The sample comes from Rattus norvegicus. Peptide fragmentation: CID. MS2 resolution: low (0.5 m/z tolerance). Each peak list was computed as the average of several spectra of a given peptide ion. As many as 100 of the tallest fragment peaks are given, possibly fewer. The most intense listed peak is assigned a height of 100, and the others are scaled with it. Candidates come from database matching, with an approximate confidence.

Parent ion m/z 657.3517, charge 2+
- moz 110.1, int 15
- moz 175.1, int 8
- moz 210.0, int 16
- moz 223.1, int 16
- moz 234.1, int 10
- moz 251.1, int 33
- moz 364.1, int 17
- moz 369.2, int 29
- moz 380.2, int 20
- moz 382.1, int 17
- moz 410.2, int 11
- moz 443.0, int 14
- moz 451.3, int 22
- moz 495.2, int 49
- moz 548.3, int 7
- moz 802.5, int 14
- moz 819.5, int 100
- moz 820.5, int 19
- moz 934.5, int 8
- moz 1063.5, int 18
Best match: LHEDPPQKPPR 0.99
Modified residues: none | Formula: C58H92N18O17 | Share of listed intensity explained: 79% | Organism: Rattus norvegicus | Order not shown by the fragments: L1-H2, P5-K8
Labelled peaks: 819.5 y7; 495.2 b4; 251.1 b2; 369.2 y3; 380.2 b3; 820.5 y7 iso1; 1063.5 y9; 223.1 a2; 110.1 immonium H; 802.5 y7-NH3; 410.2 y7++; 234.1 b2-NH3; 175.1 y1; 934.5 y8